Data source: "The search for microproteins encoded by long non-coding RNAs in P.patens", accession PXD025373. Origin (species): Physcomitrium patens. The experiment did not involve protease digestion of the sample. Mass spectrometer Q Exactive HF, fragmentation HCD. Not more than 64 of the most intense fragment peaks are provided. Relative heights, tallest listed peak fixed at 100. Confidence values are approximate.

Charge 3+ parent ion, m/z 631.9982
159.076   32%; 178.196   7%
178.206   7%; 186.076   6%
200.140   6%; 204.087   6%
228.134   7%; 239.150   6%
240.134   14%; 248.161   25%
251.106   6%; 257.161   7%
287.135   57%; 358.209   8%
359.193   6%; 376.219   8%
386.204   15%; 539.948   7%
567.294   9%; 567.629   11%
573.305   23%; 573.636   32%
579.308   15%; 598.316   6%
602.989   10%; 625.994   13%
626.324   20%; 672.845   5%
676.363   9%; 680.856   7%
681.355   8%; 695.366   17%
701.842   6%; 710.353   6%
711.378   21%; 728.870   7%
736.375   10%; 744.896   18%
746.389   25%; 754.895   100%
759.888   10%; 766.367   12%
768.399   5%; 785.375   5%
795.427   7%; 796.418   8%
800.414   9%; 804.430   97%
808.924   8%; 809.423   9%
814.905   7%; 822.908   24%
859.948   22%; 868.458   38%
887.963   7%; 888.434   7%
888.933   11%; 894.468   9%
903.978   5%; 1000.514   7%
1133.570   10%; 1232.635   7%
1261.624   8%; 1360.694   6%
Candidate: SAQVSGARDKFASNVQKT, confident, 99%
PTMs: none
Molecular formula: C79H132N26O28
Precursor mass error: +1.2 ppm
Cleavages seen: 11 of 17
Protein match: Uncharacterized protein (LOC112281944, A9RJU4)
Organism: Physcomitrium patens
Neutral mass: 1892.973 Da
Stretches of unproven order: G6-K10, F11-A12, S13-N14
Fragment matches:
159.076   32% b(2)+; 178.196   7% n/a
178.206   7% n/a; 186.076   6% n/a
200.140   6% int QV-CO; 204.087   6% n/a
228.134   7% int QV; 239.150   6% n/a
240.134   14% n/a; 248.161   25% y(2)+
251.106   6% n/a; 257.161   7% int QK
287.135   57% b(3)+; 358.209   8% y(3)-H2O+
359.193   6% y(3)-NH3+; 376.219   8% y(3)+
386.204   15% b(4)+; 539.948   7% n/a
567.294   9% n/a; 567.629   11% n/a
573.305   23% n/a; 573.636   32% n/a
579.308   15% y(16)+++; 598.316   6% n/a
602.989   10% y(17)+++; 625.994   13% precursor-H2O+++
626.324   20% precursor-NH3+++; 672.845   5% n/a
676.363   9% y(6)+; 680.856   7% n/a
681.355   8% n/a; 695.366   17% n/a
701.842   6% b(14)-NH3++; 710.353   6% b(14)++
711.378   21% y(13)++; 728.870   7% n/a
736.375   10% n/a; 744.896   18% n/a
746.389   25% n/a; 754.895   100% y(14)++
759.888   10% b(15)++; 766.367   12% n/a
768.399   5% n/a; 785.375   5% n/a
795.427   7% y(15)-H2O++; 796.418   8% n/a
800.414   9% n/a; 804.430   97% y(15)++
808.924   8% n/a; 809.423   9% n/a
814.905   7% b(16)-H2O++; 822.908   24% n/a
859.948   22% y(16)-NH3++; 868.458   38% y(16)++
887.963   7% b(17)++; 888.434   7% n/a
888.933   11% n/a; 894.468   9% y(8)+
903.978   5% y(17)++; 1000.514   7% b(10)+
1133.570   10% n/a; 1232.635   7% n/a
1261.624   8% n/a; 1360.694   6% n/a